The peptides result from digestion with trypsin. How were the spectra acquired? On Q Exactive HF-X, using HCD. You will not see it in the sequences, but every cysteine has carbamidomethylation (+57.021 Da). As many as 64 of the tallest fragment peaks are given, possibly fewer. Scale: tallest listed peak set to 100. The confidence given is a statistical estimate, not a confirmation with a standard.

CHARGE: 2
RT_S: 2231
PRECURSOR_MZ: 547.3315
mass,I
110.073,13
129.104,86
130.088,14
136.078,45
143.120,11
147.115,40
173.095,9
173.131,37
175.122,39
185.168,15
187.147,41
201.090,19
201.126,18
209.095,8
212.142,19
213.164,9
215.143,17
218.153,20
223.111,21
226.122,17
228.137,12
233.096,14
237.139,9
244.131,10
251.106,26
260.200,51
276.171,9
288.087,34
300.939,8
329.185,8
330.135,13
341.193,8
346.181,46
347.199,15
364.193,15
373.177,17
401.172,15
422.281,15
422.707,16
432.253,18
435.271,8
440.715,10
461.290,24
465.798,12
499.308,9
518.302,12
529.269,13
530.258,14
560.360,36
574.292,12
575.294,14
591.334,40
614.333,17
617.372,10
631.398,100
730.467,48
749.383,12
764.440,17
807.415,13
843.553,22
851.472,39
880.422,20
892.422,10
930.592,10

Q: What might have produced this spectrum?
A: YSLVAVASKR
Chance of being right: 99%

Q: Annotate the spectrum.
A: 136.08 [imm. Y] | 175.12 [y1] | 223.11 [a2] | 233.10 [b2-H2O] | 251.11 [b2] | 329.19 [AVAS internal] | 346.18 [b3-H2O] | 364.19 [b3] | 422.28 [y8++] | 461.29 [y4] | 465.80 [y9++] | 560.36 [y5] | 631.40 [y6] | 730.47 [y7] | 843.55 [y8] | 930.59 [y9]